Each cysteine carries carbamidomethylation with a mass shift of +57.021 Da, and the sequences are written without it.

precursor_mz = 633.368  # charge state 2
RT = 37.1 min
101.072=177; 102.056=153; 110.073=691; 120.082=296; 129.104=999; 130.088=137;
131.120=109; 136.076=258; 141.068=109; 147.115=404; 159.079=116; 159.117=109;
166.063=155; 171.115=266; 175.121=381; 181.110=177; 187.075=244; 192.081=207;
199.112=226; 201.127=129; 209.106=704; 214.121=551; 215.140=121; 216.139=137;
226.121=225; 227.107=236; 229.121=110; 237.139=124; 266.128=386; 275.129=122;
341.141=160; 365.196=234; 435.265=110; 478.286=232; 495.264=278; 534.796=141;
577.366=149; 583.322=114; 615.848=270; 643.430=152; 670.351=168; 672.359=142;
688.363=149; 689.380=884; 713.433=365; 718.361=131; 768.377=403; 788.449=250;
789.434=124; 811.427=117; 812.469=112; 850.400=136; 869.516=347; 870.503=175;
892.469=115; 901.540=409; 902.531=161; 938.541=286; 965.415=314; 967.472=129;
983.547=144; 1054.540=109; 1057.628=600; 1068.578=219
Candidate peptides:
#1 AHGVLVPGGFGVR (confident, 99%)
Modified residues: none
Theoretical neutral mass: 1264.7040 Da
Bond coverage: 7 of 12
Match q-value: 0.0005
Cleavage: one end was not made by the enzyme
Residues whose order the peaks leave open: A1-H2, P7-G9, F10-V12
Labelled peaks: 110.073 -> imm. H; 120.082 -> imm. F; 175.121 -> y1; 181.110 -> a2; 209.106 -> b2; 266.128 -> b3; 365.196 -> b4; 478.286 -> b5; 672.359 -> y7-NH3; 689.380 -> y7; 788.449 -> b9; 901.540 -> y9; 1057.628 -> y11

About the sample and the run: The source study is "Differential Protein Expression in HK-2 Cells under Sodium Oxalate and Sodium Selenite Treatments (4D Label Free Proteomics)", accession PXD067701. Source organism: Homo sapiens. Sample conditions: strain: HK-2; material: cells. Digestion: trypsin. Acquisition details: instrument Q Exactive, fragmentation HCD.